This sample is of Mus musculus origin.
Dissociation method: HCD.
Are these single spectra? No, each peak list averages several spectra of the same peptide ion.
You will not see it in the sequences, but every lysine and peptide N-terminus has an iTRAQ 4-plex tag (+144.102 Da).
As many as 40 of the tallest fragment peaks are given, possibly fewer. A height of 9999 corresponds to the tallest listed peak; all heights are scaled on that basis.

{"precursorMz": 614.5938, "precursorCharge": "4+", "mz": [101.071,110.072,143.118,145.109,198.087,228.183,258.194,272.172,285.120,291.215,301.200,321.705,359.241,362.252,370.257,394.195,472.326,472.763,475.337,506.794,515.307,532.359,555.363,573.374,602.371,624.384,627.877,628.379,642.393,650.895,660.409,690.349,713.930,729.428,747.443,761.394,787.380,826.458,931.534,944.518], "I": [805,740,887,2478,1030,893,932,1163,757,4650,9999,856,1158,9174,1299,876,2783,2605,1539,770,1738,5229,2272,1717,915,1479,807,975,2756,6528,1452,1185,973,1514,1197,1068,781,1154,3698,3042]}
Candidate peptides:
  LTLTS(+79.97)SQSLPKPSSQGLAK [80%]
  LTLTSS(+79.97)QSLPKPSSQGLAK [10%]
  LTLT(+79.97)SSQSLPKPSSQGLAK [5%]
Same sequence; the site is what is uncertain.
Protein: Hyccin (Hycc1, Q6P9N1) | Position in protein: 426-444
Assigned peaks, taking the likeliest candidate: 101.071 [imm Q], 145.109 [intact tag], 258.194 [b1], 291.215 [y1], 359.241 [b2], 362.252 [y2], 370.257 [internal PK], 472.326 [b3], 475.337 [y3], 532.359 [y4], 555.363 [b4-H2O], 573.374 [b4], 602.371 [y9^2], 642.393 [b5-H3PO4], 650.895 [y10^2], 713.930 [b11-H3PO4^2], 729.428 [b6-H3PO4], 747.443 [y6], 931.534 [y8], 944.518 [b8-H3PO4]